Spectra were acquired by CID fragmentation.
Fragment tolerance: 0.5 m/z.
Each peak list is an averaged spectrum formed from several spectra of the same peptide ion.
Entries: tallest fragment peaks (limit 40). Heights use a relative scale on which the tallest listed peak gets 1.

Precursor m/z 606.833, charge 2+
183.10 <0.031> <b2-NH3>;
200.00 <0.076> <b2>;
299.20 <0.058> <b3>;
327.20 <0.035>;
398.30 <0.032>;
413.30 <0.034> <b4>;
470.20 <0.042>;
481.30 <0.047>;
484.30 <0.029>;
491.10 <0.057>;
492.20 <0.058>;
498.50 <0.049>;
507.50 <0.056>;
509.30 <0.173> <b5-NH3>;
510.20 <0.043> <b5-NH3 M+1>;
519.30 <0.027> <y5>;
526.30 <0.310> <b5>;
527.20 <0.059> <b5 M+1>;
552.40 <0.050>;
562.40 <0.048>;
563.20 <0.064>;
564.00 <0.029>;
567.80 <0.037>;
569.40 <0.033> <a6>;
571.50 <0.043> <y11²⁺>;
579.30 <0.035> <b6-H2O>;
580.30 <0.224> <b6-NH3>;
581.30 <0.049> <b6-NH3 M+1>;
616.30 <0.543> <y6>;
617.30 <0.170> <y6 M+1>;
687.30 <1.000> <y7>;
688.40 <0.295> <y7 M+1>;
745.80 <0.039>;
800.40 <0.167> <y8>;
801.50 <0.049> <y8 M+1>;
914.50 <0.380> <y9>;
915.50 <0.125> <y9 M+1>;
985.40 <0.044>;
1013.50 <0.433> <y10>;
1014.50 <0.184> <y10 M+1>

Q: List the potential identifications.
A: AQVNIAPGSLDK (prob. 0.99)

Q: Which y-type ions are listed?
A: y5, y6, y7, y8, y9, y10 and y11.

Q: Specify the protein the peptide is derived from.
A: Fe(3+) dicitrate transport protein FecA (fecA, P13036), residues 34 to 45.